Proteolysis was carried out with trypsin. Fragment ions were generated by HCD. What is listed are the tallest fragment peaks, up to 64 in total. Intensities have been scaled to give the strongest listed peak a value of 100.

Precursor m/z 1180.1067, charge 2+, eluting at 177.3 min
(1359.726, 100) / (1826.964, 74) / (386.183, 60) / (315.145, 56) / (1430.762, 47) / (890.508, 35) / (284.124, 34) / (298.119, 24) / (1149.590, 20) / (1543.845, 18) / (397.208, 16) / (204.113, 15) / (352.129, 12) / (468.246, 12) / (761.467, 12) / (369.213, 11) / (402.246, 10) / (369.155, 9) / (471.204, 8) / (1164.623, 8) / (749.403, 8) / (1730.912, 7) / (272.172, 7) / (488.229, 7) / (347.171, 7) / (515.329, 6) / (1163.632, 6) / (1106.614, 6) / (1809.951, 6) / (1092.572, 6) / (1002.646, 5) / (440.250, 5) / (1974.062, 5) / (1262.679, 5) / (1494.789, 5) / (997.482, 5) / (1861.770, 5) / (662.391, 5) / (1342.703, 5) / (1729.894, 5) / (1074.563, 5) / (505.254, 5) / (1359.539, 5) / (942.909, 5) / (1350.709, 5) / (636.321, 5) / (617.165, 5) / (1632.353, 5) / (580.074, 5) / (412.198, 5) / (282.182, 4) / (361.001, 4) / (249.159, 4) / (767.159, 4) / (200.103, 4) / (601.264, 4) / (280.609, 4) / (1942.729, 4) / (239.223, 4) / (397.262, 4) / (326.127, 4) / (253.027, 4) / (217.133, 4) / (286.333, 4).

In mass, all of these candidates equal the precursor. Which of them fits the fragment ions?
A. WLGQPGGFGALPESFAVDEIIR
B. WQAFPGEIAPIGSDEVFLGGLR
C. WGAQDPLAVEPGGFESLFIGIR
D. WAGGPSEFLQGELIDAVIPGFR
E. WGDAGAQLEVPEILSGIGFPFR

Answer: B

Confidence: almost certain, 99%
Explained peaks:
402.246,y4
515.329,y5
761.467,y7
890.508,y8
1092.572,y10
1149.590,y11
1262.679,y12
1359.726,y13
1430.762,y14
1543.845,y15
1826.964,y18
315.145,b2
386.183,b3
1074.563,y10-H2O
1342.703,y13-NH3
1809.951,y18-NH3
298.119,b2-NH3
369.155,b3-NH3
200.103,internal QA
282.182,internal IAP
284.124,internal PGE
347.171,internal QAF
397.208,internal PGEI
468.246,internal PGEIA